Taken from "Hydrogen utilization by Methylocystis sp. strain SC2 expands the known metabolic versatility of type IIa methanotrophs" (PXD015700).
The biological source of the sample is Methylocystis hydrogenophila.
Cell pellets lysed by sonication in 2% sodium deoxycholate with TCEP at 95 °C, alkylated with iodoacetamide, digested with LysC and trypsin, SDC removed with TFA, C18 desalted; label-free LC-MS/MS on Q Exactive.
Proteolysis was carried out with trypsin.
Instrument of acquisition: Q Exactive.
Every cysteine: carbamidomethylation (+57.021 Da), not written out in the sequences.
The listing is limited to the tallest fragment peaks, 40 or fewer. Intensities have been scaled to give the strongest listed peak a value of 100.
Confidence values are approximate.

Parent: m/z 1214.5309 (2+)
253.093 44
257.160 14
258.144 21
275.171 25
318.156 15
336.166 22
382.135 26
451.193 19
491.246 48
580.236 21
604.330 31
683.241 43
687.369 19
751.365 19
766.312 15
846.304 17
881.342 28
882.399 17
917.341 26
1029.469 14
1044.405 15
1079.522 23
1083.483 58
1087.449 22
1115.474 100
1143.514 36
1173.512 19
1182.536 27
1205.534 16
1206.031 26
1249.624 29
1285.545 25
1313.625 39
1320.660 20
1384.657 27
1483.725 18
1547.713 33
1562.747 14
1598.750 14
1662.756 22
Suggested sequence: TPHDEWDYAGINFMM(ox)LSEQK, probability 0.95
Chemical formula: C107H154N26O35S2
Monoisotopic mass: 2427.0511 Da
Share of listed intensity explained: 87%
Backbone bonds with an ion: 15 of 19
Measured neutral mass: 2427.047 Da
Residues whose order the peaks leave open: T1-P2, G10-I11, S17-E18, Q19-K20
What each peak is:
253.093 internal HD
257.160 y2-H2O
258.144 y2-NH3
275.171 y2
318.156 b3-H2O
336.166 b3
382.135 internal HDE
451.193 b4
491.246 y4
580.236 b5
604.330 y5
687.369 y6-CH4SO
751.365 y6
766.312 b6
881.342 b7
882.399 y7
1029.469 y8
1044.405 b8
1079.522 y9-CH4SO
1083.483 y18-CH4SO^2
1115.474 y18^2
1143.514 y9
1182.536 precursor-CH4SO^2
1205.534 precursor-H2O^2
1206.031 precursor-H2O^2 M+1
1249.624 y11-CH4SO
1285.545 b11
1313.625 y11
1320.660 y12-CH4SO
1384.657 y12
1483.725 y13-CH4SO
1547.713 y13
1598.750 y14-CH4SO
1662.756 y14